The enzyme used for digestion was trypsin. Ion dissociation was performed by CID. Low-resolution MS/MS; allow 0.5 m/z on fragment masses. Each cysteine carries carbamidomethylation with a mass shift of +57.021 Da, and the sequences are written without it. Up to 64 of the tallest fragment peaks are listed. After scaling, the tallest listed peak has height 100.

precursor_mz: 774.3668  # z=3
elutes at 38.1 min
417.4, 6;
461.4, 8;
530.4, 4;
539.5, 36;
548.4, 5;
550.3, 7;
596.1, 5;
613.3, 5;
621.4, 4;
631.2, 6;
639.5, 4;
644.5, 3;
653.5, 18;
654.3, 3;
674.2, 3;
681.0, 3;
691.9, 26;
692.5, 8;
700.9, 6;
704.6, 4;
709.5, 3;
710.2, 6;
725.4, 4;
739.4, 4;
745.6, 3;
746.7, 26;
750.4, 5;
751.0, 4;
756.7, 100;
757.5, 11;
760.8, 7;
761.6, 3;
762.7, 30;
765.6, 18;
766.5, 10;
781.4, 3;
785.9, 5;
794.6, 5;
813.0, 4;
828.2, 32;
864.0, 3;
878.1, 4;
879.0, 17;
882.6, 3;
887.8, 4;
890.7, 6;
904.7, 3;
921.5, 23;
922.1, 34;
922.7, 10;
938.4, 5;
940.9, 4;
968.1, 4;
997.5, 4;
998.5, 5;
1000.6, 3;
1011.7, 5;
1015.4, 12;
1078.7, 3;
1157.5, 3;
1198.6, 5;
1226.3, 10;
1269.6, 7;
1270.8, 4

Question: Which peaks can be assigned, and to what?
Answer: 921.5 -> y(9); 539.5 -> y(10)^2; 596.1 -> y(11)^2; 653.5 -> y(12)^2; 746.7 -> y(13)^2; 828.2 -> y(14)^2; 922.1 -> y(16)^2; 1015.4 -> y(17)^2; 700.9 -> b(10)^2; 750.4 -> y(7)-NH3; 691.9 -> b(10)-H2O^2

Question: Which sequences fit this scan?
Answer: EYWSTYWDIRPGTYLAGDK (confidence 99%)

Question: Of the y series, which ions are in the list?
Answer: y9, y10, y11, y12, y13, y14, y16 and y17.